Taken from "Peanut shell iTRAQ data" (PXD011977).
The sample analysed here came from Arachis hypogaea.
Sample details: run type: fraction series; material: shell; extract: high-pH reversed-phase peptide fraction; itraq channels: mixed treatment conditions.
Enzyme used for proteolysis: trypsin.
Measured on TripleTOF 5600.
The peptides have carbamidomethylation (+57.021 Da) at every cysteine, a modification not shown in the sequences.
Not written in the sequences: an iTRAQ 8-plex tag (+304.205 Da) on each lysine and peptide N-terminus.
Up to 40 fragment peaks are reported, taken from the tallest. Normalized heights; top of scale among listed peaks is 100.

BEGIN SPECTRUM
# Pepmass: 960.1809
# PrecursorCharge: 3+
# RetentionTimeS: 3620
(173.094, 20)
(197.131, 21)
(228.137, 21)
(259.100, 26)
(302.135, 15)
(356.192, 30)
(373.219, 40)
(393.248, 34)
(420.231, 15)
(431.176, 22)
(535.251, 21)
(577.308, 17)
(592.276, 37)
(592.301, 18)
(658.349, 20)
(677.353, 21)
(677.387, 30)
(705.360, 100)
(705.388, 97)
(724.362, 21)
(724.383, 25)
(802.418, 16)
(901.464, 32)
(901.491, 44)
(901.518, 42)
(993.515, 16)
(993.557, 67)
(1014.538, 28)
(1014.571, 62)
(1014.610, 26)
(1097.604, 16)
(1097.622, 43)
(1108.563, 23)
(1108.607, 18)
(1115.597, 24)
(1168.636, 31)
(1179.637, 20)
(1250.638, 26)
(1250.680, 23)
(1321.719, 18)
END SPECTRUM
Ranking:
1) DDGIPVITAEELAAADGVLFGFPTR	0.90
Formula: C123[13C]7H204N31[15N]O41
Theoretical neutral mass: 2877.5067 Da
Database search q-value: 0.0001
Ion assignments: [(705.360, "b4+"), (993.557, "y9+"), (1014.571, "b7+"), (901.491, "b6+"), (1097.622, "b8-H2O+"), (373.219, "y3+"), (1168.636, "b9-H2O+"), (356.192, "y3-NH3+"), (1250.638, "y12+"), (724.383, "y6+"), (1108.563, "y10+"), (431.176, "TAEE internal"), (1179.637, "y11+"), (577.308, "y5+"), (802.418, "b5+"), (302.135, "TAE internal")]